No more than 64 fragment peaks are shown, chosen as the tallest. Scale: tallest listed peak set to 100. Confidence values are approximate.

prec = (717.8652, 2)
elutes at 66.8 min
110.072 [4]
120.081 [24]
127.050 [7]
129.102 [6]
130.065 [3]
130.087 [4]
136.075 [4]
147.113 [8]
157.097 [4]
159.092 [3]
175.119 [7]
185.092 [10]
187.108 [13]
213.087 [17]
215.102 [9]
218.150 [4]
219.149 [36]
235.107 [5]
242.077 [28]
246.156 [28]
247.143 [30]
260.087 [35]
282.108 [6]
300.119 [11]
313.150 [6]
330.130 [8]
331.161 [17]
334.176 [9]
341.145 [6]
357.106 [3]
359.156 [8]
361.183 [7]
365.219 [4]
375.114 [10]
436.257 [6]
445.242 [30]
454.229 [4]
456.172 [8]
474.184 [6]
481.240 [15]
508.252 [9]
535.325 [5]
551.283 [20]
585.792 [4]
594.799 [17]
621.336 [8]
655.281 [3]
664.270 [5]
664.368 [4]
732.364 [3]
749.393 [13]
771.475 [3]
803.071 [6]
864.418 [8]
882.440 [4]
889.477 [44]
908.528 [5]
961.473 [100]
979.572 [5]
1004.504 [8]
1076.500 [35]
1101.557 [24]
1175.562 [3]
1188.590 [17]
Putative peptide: VFSPDPQEVAFAK (confidence 99%)
Modified residues: none
Calculated monoisotopic mass: 1433.7191 Da
Precursor error: -2.3 ppm
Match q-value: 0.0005
From protein: CoA ester lyase (F7D13_08885, A0ABX6EJL8)
Position in protein: 284-296
Neutral mass: 1433.716 Da
Order taken from the database: V1-F2, P6-Q7
Explained peaks: immonium F at 120.081, y1-H2O at 129.102, y1-NH3 at 130.087, y1 at 147.113, y2 at 218.150, a2 at 219.149, b2 at 247.143, int(SPD-H2O) at 282.108, int(SPD) at 300.119, b3 at 334.176, int(DPQ) at 341.145, y3 at 365.219, y4 at 436.257, y8++ at 445.242, int(PQEV) at 454.229, y5 at 535.325, y10++ at 551.283, y11-H2O++ at 585.792, y11++ at 594.799, y6 at 664.368, y8 at 889.477, y9 at 1004.504, y10 at 1101.557, y11 at 1188.590

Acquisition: organism=Methylocystis hydrogenophila. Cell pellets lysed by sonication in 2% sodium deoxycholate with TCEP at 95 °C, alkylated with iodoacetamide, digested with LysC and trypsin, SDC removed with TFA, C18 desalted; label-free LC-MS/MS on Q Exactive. Sample details: strain: SC2; material: cells. The protein sample was treated with trypsin for digestion. Instrument for these spectra: Q Exactive.